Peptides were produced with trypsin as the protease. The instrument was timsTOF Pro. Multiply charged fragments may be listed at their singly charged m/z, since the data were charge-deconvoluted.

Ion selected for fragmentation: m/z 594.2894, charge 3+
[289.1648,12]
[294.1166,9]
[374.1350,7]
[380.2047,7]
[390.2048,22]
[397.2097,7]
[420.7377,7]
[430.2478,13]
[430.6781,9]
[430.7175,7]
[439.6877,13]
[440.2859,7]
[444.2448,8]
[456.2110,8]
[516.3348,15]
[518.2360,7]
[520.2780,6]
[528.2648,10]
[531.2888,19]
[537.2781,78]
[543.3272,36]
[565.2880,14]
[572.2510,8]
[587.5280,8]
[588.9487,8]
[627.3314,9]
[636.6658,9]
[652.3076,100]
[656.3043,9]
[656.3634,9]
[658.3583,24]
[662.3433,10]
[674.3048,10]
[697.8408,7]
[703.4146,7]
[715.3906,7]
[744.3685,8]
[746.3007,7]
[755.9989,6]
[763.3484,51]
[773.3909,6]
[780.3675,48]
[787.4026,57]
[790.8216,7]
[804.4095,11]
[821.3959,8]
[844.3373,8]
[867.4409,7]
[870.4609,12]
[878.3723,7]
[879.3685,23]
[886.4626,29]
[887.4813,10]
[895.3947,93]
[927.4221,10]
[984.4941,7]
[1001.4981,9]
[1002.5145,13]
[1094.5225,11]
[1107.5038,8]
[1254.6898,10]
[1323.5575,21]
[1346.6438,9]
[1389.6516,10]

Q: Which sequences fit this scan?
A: MKGLIDEVN(deam)QDFTNR (0.99)

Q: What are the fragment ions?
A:
289.1648 y2
390.2048 y3
430.2478 b4
439.6877 y7-NH3++
537.2781 y4
543.3272 b5
565.2880 b10++
652.3076 y5
658.3583 b6
763.3484 y6-NH3
780.3675 y6
787.4026 b7
878.3723 y7-NH3
886.4626 b8
895.3947 y7
1001.4981 b9

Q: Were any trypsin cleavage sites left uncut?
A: The sequence shows 1: after K2.

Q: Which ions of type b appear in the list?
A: b4, b5, b6, b7, b8, b9 and b10.

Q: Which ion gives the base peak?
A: You are looking at y5 at m/z 652.3076, which corresponds to the last 5 residues (DFTNR), charge 1+.